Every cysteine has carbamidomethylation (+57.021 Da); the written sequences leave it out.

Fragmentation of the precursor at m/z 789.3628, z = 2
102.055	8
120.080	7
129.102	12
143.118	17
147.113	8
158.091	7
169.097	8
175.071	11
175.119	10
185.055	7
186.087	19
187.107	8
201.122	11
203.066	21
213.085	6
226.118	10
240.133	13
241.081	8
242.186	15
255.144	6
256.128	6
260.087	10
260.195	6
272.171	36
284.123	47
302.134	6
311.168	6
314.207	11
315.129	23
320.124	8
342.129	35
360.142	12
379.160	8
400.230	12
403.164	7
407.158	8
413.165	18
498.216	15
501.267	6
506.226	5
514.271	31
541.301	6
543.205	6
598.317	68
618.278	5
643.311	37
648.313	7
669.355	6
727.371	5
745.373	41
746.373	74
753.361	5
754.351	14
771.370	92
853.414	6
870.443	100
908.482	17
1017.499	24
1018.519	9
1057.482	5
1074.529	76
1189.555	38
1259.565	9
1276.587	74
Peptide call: DSVSDGFVQENQPR [99%]
PTMs: none | Elemental formula: C65H100N20O26 | Monoisotopic mass: 1576.7118 Da | Explained intensity: 59% | Bond coverage: 12 of 13 | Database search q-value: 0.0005 | Neutral mass: 1576.711 Da
Identified fragments:
102.055 imm E
120.080 imm F
158.091 y1-17
169.097 int SV-18
175.071 a2
175.119 y1
185.055 b2-18
187.107 int SV
203.066 b2
226.118 int QP
255.144 y2-17
260.087 int SDG
272.171 y2
284.123 b3-18
302.134 b3
320.124 int DGF
400.230 y3
407.158 int SDGF
514.271 y4
543.205 b6-18
643.311 y5
753.361 y6-18
754.351 y6-17
771.370 y6
853.414 y7-17
870.443 y7
1017.499 y8
1074.529 y9
1189.555 y10
1259.565 y11-17
1276.587 y11

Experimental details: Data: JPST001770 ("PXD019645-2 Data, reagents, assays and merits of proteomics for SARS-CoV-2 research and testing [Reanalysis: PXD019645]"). Proteolysis: trypsin. The instrument in this experiment was Orbitrap Fusion Lumos.